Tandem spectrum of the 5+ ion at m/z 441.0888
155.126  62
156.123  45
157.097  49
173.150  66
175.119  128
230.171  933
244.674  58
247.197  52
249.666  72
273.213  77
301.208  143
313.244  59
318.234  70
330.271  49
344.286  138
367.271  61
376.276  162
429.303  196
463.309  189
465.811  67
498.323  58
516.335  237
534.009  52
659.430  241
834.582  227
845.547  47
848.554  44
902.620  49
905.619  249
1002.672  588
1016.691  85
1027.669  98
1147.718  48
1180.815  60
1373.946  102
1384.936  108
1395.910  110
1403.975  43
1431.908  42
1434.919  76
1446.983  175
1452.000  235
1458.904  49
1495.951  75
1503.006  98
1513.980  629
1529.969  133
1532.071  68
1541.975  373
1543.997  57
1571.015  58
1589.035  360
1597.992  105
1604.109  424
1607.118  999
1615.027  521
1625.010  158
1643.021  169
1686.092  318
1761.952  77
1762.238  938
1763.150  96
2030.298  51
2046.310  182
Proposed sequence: AK[+229.1629]SPSQK[+229.1629]K[+229.1629]PVSK[+229.1629]
Chance of being right: 99%
Modified residues: a TMT 6/10/11-plex tag on K2, a TMT 6/10/11-plex tag on K7, a TMT 6/10/11-plex tag on K8 and a TMT 6/10/11-plex tag on K12; Formula: C88[13C]16H181N21[15N]4O25; Precursor error: -0.1 ppm; Protein: Core histone macro-H2A.1 (MACROH2A1, O75367); Taxon: Homo sapiens; Measured neutral mass: 2200.408 Da; Order not fixed by the main ion series: A1-K2, S5-Q6, P9-V10
Peak labels: 376.28 -> y1; 463.31 -> y2; 659.43 -> y4; 1016.69 -> y5; 1373.95 -> y6; 1589.04 -> y8; 1686.09 -> y9; 429.30 -> b2; 516.34 -> b3; 1571.02 -> y8-H2O; 498.32 -> b3-H2O; 249.67 -> b3-H2O^2; 230.17 -> whole tag

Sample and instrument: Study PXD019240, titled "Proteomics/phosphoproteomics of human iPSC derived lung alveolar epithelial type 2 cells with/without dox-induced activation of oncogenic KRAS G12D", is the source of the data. The sample was sourced from Homo sapiens. Proteolysis: trypsin. The measurements were made on Q Exactive HF-X. Fragment m/z values are singly charged equivalents where a charge could be assigned, and as recorded otherwise.